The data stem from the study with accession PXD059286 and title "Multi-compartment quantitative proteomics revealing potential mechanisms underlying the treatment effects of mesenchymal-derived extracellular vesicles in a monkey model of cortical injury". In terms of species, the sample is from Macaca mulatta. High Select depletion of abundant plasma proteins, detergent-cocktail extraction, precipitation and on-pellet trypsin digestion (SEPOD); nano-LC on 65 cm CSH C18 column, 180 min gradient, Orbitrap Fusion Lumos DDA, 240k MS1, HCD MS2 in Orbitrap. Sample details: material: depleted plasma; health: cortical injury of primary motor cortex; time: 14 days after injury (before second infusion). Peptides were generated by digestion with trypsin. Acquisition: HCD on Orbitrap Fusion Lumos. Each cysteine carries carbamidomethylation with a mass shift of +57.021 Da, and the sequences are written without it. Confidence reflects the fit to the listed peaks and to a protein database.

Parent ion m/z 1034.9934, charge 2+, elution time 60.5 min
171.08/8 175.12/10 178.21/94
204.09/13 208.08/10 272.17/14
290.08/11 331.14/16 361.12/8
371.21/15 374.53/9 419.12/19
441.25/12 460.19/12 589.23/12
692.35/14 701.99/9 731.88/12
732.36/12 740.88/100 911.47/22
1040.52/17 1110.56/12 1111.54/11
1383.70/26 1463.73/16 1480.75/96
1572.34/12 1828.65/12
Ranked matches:
1. VACEEPPFVENGAANLHSK - 90%
Elemental formula: C89H137N25O30S
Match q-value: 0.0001
Protein's organism: Macaca mulatta
Measured neutral mass: 2067.972 Da
Stretches of unproven order: V1-C3, P7-V9, N11-L16, H17-K19
Peak annotations:
| m/z | ion |
|---|---|
| 290.08 | CE internal |
| 331.14 | b3 |
| 361.12 | ACE internal |
| 371.21 | y3 |
| 419.12 | CEE internal |
| 441.25 | PPFV internal |
| 460.19 | b4 |
| 589.23 | b5 |
| 692.35 | y13^2 |
| 731.88 | y14-H2O^2 |
| 732.36 | y14-NH3^2 |
| 740.88 | y14^2 |
| 911.47 | y9 |
| 1040.52 | y10 |
| 1383.70 | y13 |
| 1463.73 | y14-NH3 |
| 1480.75 | y14 |